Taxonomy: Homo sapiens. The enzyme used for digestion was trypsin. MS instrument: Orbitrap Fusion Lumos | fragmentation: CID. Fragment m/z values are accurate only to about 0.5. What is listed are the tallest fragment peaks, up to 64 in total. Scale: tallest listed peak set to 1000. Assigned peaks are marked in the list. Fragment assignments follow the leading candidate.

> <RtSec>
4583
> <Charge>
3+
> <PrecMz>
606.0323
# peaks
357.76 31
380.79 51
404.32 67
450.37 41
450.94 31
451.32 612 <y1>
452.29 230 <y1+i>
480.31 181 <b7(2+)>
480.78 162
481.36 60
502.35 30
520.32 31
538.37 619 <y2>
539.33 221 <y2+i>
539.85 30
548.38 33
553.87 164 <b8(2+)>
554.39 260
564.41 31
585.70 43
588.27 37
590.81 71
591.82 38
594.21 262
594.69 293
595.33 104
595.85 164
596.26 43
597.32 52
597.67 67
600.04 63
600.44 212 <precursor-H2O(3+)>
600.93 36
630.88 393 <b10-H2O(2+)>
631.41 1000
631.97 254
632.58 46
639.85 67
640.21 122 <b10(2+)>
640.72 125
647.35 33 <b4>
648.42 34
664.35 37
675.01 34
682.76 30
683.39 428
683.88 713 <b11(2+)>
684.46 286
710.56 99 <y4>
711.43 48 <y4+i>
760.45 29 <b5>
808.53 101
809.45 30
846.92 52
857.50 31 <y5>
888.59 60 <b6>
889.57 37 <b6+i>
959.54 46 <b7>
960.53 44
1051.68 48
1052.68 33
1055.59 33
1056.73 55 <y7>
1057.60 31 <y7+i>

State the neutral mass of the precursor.
Using (m/z − 1.00728) × 3, the mass is 1815.075 Da.

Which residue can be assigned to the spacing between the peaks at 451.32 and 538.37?
Taking the difference yields 87.05, in agreement with serine (S), residue mass 87.03.

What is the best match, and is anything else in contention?
[+304.2071]-AITGIQAFTASK[+304.2071] (confidence 0.99)

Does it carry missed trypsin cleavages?
There are none.

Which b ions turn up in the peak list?
b4, b5, b6, b7, b8, b10 and b11.

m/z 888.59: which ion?
The ion at m/z 888.59 is b6, corresponding to the first 6 residues (AITGIQ), charge 1+.